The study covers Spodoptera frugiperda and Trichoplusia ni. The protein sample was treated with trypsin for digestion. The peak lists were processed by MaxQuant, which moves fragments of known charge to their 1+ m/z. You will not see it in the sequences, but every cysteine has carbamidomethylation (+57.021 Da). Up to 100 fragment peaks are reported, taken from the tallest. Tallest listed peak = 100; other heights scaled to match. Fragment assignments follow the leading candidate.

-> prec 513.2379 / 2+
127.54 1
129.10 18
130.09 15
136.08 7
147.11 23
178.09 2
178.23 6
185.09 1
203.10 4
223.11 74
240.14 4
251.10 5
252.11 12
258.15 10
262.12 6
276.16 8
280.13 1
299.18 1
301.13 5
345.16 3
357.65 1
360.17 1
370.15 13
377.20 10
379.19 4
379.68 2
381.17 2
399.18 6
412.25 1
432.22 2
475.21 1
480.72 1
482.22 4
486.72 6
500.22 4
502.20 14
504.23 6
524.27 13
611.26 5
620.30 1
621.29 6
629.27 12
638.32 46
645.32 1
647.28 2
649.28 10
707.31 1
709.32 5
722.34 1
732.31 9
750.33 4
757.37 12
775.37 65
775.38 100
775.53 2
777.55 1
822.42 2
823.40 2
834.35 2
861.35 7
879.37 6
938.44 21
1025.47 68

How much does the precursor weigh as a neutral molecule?
Result 1024.461 Da; calc: (m/z − 1.00728) × 2.

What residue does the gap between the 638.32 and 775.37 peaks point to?
With a residue mass of 137.06, histidine (H) matches the gap of 137.05.

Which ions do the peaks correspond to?
147.11	y1
276.16	y2
377.20	y3
524.27	y4
638.32	y5
775.37	y6
938.44	y7
251.10	b2
502.20	b4
649.28	b5
750.33	b6
879.37	b7
129.10	y1-H2O
130.09	y1-NH3
258.15	y2-H2O
620.30	y5-H2O
621.29	y5-NH3
757.37	y6-H2O
379.19	y6-H2O^2+
379.68	y6-NH3^2+
370.15	b3-H2O
732.31	b6-H2O
861.35	b7-H2O
223.11	a2
360.17	a3
504.23	precursor-H2O^2+
1025.47	precursor
252.11	HN internal
262.12	NF internal
301.13	YH internal
399.18	HNF internal
500.22	HNFT internal
136.08	imm Y

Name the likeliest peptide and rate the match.
* SYHNFTEK - firm, 99%

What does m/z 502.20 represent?
m/z 502.20 represents b4, namely the first 4 residues (SYHN), charge 1+.

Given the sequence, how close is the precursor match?
Against the calculated m/z of 513.2380, the error is -0.2 ppm.